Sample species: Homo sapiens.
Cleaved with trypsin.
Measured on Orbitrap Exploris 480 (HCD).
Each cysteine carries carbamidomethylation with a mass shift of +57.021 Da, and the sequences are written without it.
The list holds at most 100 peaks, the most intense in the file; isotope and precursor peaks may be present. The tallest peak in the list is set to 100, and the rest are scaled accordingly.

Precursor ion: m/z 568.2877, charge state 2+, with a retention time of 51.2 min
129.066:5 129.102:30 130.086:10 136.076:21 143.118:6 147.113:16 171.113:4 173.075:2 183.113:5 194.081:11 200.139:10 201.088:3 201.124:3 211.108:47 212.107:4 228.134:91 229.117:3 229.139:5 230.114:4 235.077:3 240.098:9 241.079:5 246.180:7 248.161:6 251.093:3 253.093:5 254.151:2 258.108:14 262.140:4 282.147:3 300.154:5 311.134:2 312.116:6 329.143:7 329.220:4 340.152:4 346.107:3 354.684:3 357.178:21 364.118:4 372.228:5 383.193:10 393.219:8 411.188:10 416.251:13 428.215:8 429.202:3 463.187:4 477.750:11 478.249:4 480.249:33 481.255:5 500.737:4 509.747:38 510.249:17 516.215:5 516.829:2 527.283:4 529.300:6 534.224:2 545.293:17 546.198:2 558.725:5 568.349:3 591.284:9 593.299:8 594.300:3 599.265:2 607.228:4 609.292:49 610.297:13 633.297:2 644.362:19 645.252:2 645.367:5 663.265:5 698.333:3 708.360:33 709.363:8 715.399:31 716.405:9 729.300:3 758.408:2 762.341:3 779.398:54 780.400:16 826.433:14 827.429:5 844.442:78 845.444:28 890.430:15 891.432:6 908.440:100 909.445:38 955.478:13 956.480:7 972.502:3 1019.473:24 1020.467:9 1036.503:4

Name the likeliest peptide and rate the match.
VQEAVESM(+15.99)VK - very high, 99%

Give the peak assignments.
147.113 [y1 +K], 246.180 [y2 +V], 393.219 [y3 +M(+15.99)], 480.249 [y4 +S], 609.292 [y5 +E], 708.360 [y6 +V], 354.684 [y6^2], 779.398 [y7 +A], 908.440 [y8 +E], 1036.503 [y9 +Q], 228.134 [b2 +VQ], 357.178 [b3 +E], 428.215 [b4 +A], 527.283 [b5 +V], 129.102 [y1-H2O], 130.086 [y1-NH3], 329.220 [y3-CH4SO], 416.251 [y4-CH4SO], 545.293 [y5-CH4SO], 591.284 [y5-H2O], 644.362 [y6-CH4SO], 715.399 [y7-CH4SO], 844.442 [y8-CH4SO], 890.430 [y8-H2O], 972.502 [y9-CH4SO], 1019.473 [y9-NH3], 509.747 [y9-H2O^2], 211.108 [b2-NH3], 340.152 [b3-NH3], 411.188 [b4-NH3], 200.139 [a2], 143.118 [internal AV-CO], 171.113 [internal AV], 201.088 [internal EA], 201.124 [internal VE-CO], 229.117 [internal VE], 230.114 [internal QE-CO], 235.077 [internal SM(+15.99)], 240.098 [internal QE-H2O], 258.108 [internal QE], 282.147 [internal EAV-H2O], 300.154 [internal EAV], 311.134 [internal QEA-H2O], 329.143 [internal QEA], 346.107 [internal ESM(+15.99)-H2O], 364.118 [internal ESM(+15.99)], 463.187 [internal VESM(+15.99)], 229.139 [b2+i], 481.255 [y4+i], 510.249 [y9-H2O^2+i], 610.297 [y5+i], 645.367 [y6-CH4SO+i], 709.363 [y6+i], 716.405 [y7-CH4SO+i], 780.400 [y7+i], 845.444 [y8-CH4SO+i], 891.432 [y8-H2O+i], 909.445 [y8+i], 1020.467 [y9-NH3+i]

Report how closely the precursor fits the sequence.
The computed m/z is 568.2868; the error is therefore +1.6 ppm.

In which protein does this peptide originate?
Protein FAM136A (FAM136A, Q96C01), residues 9 to 18.